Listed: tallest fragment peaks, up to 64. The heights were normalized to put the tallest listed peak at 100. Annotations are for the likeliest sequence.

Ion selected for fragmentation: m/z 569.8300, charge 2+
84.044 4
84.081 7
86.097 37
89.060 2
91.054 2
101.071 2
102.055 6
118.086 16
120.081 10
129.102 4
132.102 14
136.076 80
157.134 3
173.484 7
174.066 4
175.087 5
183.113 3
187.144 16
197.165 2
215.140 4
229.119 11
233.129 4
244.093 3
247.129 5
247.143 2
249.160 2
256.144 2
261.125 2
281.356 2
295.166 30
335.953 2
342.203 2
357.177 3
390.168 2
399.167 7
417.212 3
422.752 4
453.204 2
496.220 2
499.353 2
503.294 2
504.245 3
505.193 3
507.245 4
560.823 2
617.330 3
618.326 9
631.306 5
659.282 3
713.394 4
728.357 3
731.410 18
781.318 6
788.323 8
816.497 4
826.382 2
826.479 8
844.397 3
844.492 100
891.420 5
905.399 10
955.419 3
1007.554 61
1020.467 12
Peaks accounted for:
132.102 y1 +L
295.166 y2 +Y
503.294 b4
618.326 b5 +D
731.410 b6 +L
844.492 b7 +L
422.752 b7 2+
1007.554 b8 +Y
713.394 b6-H2O
826.479 b7-H2O
816.497 a7
560.823 parent-H2O 2+
229.119 internal-DL
244.093 internal-QD
247.143 internal-VF
342.203 internal-DLL
357.177 internal-QDL
504.245 internal-FQDL
84.044 Q-NH3 immonium
84.081 K-NH3 immonium
86.097 L/I immonium
101.071 Q immonium
120.081 F immonium
136.076 Y immonium
Best candidate: KVFQDLLYL [0.85] / VFAVNSLLYL [0.10]
The fragments do not clearly separate these candidates.
PTMs: none
Calculated mass: 1137.6434 Da
Precursor error: +1.8 ppm
Taxon: Homo sapiens
Measured neutral mass: 1137.645 Da
Stretches of unproven order: K1-Q4

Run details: Material from Homo sapiens was analysed. Conditions of this sample: run type: fraction series; strain: SK-N-MC expressing HLA-A*02:01; material: cells; health: Ewing sarcoma; treatment: untreated; extract: HLA class I peptides (bb7.2 immunoprecipitation); fraction: 10. The samples were not digested with a protease. Data acquired on Orbitrap Fusion.